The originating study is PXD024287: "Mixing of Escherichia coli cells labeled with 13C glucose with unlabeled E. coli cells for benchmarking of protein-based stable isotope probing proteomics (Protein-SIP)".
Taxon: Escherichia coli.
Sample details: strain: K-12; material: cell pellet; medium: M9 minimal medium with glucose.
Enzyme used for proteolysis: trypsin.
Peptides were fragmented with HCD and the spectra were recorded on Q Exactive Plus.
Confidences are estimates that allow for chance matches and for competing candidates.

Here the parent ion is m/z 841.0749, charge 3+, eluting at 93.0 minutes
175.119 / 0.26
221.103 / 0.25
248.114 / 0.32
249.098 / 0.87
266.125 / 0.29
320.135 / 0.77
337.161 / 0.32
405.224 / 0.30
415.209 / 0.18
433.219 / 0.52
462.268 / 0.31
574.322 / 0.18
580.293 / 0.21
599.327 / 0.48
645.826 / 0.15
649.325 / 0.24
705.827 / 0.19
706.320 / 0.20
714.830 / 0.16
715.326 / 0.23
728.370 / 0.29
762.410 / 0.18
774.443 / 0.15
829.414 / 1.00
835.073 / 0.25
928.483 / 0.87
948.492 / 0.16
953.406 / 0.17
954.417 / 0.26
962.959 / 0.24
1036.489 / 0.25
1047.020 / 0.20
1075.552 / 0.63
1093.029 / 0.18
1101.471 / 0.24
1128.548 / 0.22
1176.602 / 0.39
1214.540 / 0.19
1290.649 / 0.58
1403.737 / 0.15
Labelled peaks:
  175.119 y_1 +R
  462.268 y_4 +SSI
  599.327 y_5 +H
  728.370 y_6 +E
  829.414 y_7 +T
  415.209 y_7++
  928.483 y_8 +V
  1075.552 y_9 +F
  1176.602 y_10 +T
  1290.649 y_11 +N
  645.826 y_11++
  1403.737 y_12 +L
  962.959 y_17++
  1036.489 y_18++ +F
  1093.029 y_19++ +L
  1128.548 y_20++ +A
  266.125 b_2 +QH
  337.161 b_3 +A
  248.114 b_2-H2O
  249.098 b_2-NH3
  320.135 b_3-NH3
  433.219 b_4-NH3
  580.293 b_5-NH3
  953.406 b_9-H2O
  1101.471 b_10-NH3
  1214.540 b_11-NH3
  714.830 b_13-H2O++
  715.326 b_13-NH3++
  835.073 precursor-H2O+++
Possible identities:
1. QHALFSGDDFLNTFVTEHSSIR (99%)
PTMs: none; Precursor mass error: -0.2 ppm; Bonds covered: 14 of 21; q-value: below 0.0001; Species: Escherichia coli; Measured neutral mass: 2520.203 Da; Order not shown by the fragments: Q1-H2, S6-F10, S19-I21